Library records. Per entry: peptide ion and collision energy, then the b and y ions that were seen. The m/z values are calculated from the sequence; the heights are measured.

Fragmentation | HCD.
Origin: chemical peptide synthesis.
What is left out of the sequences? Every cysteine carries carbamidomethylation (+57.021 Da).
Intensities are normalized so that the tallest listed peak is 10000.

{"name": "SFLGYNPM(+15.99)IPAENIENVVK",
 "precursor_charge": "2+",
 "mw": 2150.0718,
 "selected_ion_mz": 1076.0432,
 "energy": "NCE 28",
 "data": [[235.108,667,"b2"],[405.213,667,"b4"],[568.277,1000,"b5"],[682.320,1666,"b6"],[735.387,2333,"y13^2"],[792.409,1000,"y14^2"],[958.993,333,"y17^2"],[1039.492,1666,"b9"],[1112.595,10000,"y10"],[1225.679,1000,"y11"],[1469.767,3000,"y13"]]}

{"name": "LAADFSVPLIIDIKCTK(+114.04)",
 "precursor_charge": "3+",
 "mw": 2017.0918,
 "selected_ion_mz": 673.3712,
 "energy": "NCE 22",
 "data": [[185.128,5200,"b2"],[256.166,1200,"b3"],[261.156,800,"y1"],[362.203,100,"y2"],[371.193,1500,"b4"],[439.724,200,"y6^2"],[496.266,900,"y7^2"],[518.261,900,"b5"],[522.234,300,"y3"],[552.808,400,"y8^2"],[605.293,300,"b6"],[650.329,900,"y4"],[657.876,5400,"y10^2"],[704.361,700,"b7"],[707.410,1801,"y11^2"],[750.926,3799,"y12^2"],[763.413,700,"y5"],[801.414,200,"b8"],[824.461,3401,"y13^2"],[878.440,1801,"y6"],[881.974,3701,"y14^2"],[914.498,700,"b9"],[917.493,10000,"y15^2"],[953.011,2500,"y16^2"],[991.524,2100,"y7"],[1027.582,400,"b10"],[1104.608,500,"y8"],[1217.692,100,"y9"],[1255.693,200,"b12"],[1314.745,2200,"y10"]]}

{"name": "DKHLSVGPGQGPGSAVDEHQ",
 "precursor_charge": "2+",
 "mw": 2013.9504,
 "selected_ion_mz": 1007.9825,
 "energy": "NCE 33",
 "data": [[147.076,7661,"y1"],[244.129,3506,"b2"],[284.135,10000,"y2"],[381.188,4417,"b3"],[413.178,3376,"y3"],[494.272,5972,"b4"],[528.205,3506,"y4"],[581.304,2467,"b5"],[627.273,2856,"y5"],[680.373,1559,"b6"],[698.310,1688,"y6"],[737.394,1428,"b7"],[785.342,1299,"y7"],[842.364,1039,"y8"],[939.417,4026,"y9"],[950.469,1428,"y19^2"],[996.438,4026,"y10"]]}

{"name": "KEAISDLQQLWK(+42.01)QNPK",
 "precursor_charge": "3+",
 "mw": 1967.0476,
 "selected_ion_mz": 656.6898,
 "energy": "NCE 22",
 "data": [[147.113,100,"y1"],[244.166,1899,"y2"],[328.690,300,"y5^2"],[329.182,200,"b3"],[358.208,1600,"y3"],[379.208,800,"b7^2"],[421.730,3301,"y6^2"],[442.266,1300,"b4"],[443.237,1400,"b8^2"],[478.272,1801,"y7^2"],[486.267,2500,"y4"],[507.267,4600,"b9^2"],[529.298,300,"b5"],[542.301,1500,"y8^2"],[563.809,2700,"b10^2"],[606.330,700,"y9^2"],[644.325,1899,"b6"],[656.373,7598,"y5"],[656.848,3401,"b11^2"],[662.872,200,"y10^2"],[741.901,1700,"b12^2"],[757.409,1700,"b7"],[763.902,200,"y12^2"],[805.930,1400,"b13^2"],[842.452,10000,"y6"],[862.952,2100,"b14^2"],[885.468,2400,"b8"],[920.484,100,"y15^2"],[955.536,3501,"y7"],[1013.526,3701,"b9"],[1083.595,1899,"y8"],[1126.610,2400,"b10"],[1312.690,400,"b11"]]}

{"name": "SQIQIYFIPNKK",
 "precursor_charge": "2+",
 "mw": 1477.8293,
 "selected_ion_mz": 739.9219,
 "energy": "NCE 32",
 "data": [[147.113,200,"y1"],[216.098,8701,"b2"],[275.208,700,"y2"],[329.182,2200,"b3"],[389.251,300,"y3"],[457.241,1300,"b4"],[486.303,10000,"y4"],[570.325,600,"b5"],[575.835,100,"y9^2"],[599.388,1300,"y5"],[632.377,300,"y10^2"],[733.388,200,"b6"],[746.456,1400,"y6"],[880.456,200,"b7"],[909.519,3601,"y7"],[1022.603,2300,"y8"],[1150.662,1500,"y9"],[1263.746,1000,"y10"]]}

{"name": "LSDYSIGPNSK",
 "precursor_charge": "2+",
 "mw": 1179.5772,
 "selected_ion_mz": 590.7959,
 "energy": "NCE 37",
 "data": [[147.113,300,"y1"],[201.123,1700,"b2"],[234.145,1200,"y2"],[316.150,1700,"b3"],[348.188,500,"y3"],[445.241,4099,"y4"],[502.262,10000,"y5"],[566.246,100,"b5"],[615.346,2400,"y6"],[702.378,3101,"y7"],[865.441,1200,"y8"],[980.468,1000,"y9"],[1067.500,1100,"y10"]]}

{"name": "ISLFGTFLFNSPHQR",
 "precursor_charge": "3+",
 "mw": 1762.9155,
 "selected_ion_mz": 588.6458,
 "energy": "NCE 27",
 "data": [[175.119,1200,"y1"],[201.123,4500,"b2"],[303.178,900,"y2"],[314.207,900,"b3"],[440.236,800,"y3"],[443.220,1000,"y7^2"],[499.762,1200,"y8^2"],[537.289,2900,"y4"],[573.296,1899,"y9^2"],[623.820,1200,"y10^2"],[624.321,3601,"y5"],[652.331,9199,"y11^2"],[725.865,10000,"y12^2"],[738.364,3999,"y6"],[782.407,5400,"y13^2"],[825.923,7002,"y14^2"],[885.433,5098,"y7"],[998.517,2100,"y8"],[1145.585,1500,"y9"],[1303.654,500,"y11"]]}

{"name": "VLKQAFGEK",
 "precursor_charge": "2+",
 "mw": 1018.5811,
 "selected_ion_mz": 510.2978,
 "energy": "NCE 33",
 "data": [[147.113,3501,"y1"],[213.160,1400,"b2"],[276.155,300,"y2"],[333.177,1801,"y3"],[341.255,100,"b3"],[404.222,4900,"y7^2"],[460.764,3401,"y8^2"],[469.313,600,"b4"],[480.245,2700,"y4"],[540.350,300,"b5"],[551.282,4500,"y5"],[679.341,7300,"y6"],[687.419,400,"b6"],[807.436,10000,"y7"],[873.483,200,"b8"],[920.520,2000,"y8"]]}

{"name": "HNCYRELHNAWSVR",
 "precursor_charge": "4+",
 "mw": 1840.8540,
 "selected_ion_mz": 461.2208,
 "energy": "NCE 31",
 "data": [[175.119,2800,"y1"],[252.109,1100,"b2"],[274.153,200,"y4^2"],[274.187,1200,"y2"],[361.219,9502,"y3"],[366.156,200,"b5^2"],[370.835,2700,"b8^3"],[408.849,8901,"b9^3"],[412.140,200,"b3"],[430.677,1801,"b6^2"],[432.528,1899,"b10^3"],[435.222,300,"y7^2"],[487.219,4900,"b7^2"],[491.764,200,"y8^2"],[494.555,200,"b11^3"],[523.565,200,"b12^3"],[530.925,100,"y12^3"],[547.299,10000,"y4"],[555.749,7100,"b8^2"],[568.939,1000,"y13^3"],[612.770,2700,"b9^2"],[618.336,3601,"y5"],[648.289,1600,"b10^2"],[732.379,1700,"y6"],[860.347,300,"b6"],[973.431,1400,"b7"]]}

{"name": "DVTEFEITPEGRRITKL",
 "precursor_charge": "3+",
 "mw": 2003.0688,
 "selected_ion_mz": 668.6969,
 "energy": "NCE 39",
 "data": [[132.102,1143,"y1"],[215.103,5142,"b2"],[260.197,1143,"y2"],[316.150,1143,"b3"],[422.280,2000,"y7^2"],[535.327,2285,"y9^2"],[585.851,2856,"y10^2"],[630.430,857,"y5"],[642.393,5430,"y11^2"],[706.915,4570,"y12^2"],[780.449,10000,"y13^2"],[843.552,571,"y7"],[844.970,3999,"y14^2"],[895.494,7144,"y15^2"],[1069.648,857,"y9"]]}